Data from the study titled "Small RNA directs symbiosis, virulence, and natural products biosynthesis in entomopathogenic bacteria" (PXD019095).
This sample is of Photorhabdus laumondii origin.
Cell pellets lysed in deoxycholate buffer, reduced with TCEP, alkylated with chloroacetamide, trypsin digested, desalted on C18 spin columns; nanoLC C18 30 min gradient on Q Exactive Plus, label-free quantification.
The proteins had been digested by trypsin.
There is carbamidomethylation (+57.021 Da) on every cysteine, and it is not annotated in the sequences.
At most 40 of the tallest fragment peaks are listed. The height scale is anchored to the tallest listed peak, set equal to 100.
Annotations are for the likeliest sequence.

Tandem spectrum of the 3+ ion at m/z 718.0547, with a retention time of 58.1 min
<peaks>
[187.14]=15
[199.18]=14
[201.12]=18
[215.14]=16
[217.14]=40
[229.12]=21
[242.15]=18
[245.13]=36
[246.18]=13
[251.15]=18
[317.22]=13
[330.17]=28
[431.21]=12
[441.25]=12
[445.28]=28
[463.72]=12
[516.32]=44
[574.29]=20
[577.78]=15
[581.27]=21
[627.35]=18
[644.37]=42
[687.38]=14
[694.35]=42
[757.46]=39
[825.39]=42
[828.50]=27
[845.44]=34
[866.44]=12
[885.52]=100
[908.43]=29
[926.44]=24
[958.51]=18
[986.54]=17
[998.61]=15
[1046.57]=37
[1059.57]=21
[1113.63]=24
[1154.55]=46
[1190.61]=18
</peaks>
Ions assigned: 246.18: y2; 317.22: y3; 445.28: y5; 516.32: y6; 644.37: y7; 757.46: y8; 828.50: y9; 885.52: y10; 998.61: y11; 1113.63: y12; 251.15: b2; 581.27: b5; 694.35: b6; 825.39: b7; 926.44: b8; 463.72: b8(2+); 1154.55: b10; 577.78: b10(2+); 627.35: y7-NH3; 908.43: b8-H2O; 845.44: b16-H2O(2+); 187.14: int(TL-CO); 201.12: int(LD-CO); 215.14: int(TL); 217.14: int(LM-CO); 229.12: int(LD); 242.15: int(LQ); 245.13: int(LM); 330.17: int(SEL)
Matches: {"LHNSELMTLDLGALQAGAAVK": 0.99}
Modifications: none
Species: Photorhabdus laumondii
Neutral mass: 2151.142 Da
Residues whose order the peaks leave open: L1-H2, N3-E5, G17-A18, V20-K21